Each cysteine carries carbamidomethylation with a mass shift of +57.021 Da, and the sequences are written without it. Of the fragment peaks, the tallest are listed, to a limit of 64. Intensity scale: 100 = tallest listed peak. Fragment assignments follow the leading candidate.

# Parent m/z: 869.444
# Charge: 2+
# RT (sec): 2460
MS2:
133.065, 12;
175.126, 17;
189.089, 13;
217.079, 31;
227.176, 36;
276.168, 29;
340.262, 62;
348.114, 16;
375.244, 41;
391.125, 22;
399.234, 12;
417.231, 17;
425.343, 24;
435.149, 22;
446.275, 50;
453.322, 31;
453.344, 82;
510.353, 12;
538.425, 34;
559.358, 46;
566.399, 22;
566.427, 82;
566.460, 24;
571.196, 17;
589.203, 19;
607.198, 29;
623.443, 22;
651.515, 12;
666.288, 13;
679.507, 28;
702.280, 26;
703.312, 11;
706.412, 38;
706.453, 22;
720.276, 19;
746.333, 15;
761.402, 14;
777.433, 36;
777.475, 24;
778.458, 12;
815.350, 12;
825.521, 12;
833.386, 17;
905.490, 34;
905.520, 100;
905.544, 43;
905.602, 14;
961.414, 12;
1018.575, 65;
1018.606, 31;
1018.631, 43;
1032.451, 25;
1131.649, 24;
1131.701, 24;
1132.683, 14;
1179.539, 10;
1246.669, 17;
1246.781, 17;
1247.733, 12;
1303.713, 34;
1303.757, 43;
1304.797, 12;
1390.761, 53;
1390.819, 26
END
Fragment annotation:
276.168 → y2 +TR
446.275 → y4 +AV
559.358 → y5 +L
706.412 → y6 +F
777.475 → y7 +A
905.520 → y8 +Q
1018.606 → y9 +L
1131.701 → y10 +L
1303.757 → y12 +GD
1390.761 → y13 +S
761.402 → y14++ +M
217.079 → b2 +SE
435.149 → b4 +MS
607.198 → b6 +GD
720.276 → b7 +L
833.386 → b8 +L
961.414 → b9 +Q
1032.451 → b10 +A
1179.539 → b11 +F
589.203 → b6-H2O
702.280 → b7-H2O
815.350 → b8-H2O
189.089 → a2
391.125 → MSGD internal
Proposed sequence: SEMSGDLLQAFLAVTR (99%)
Modifications: none
Calculated mass: 1736.8767 Da
Intensity explained: 40%
Bonds covered: 11 of 15
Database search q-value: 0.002
Stretches of unproven order: S1-E2, G5-D6, A13-V14, T15-R16

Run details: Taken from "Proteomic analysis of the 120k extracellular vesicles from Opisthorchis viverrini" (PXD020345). Species: Opisthorchis viverrini. Conditions of this sample: material: 120k extracellular vesicles from adult worm excretory/secretory products; medium: RPMI 1640 with 1% glucose; fraction: gel slice 2. Proteins were digested with trypsin. The instrument in this experiment was TripleTOF 6600.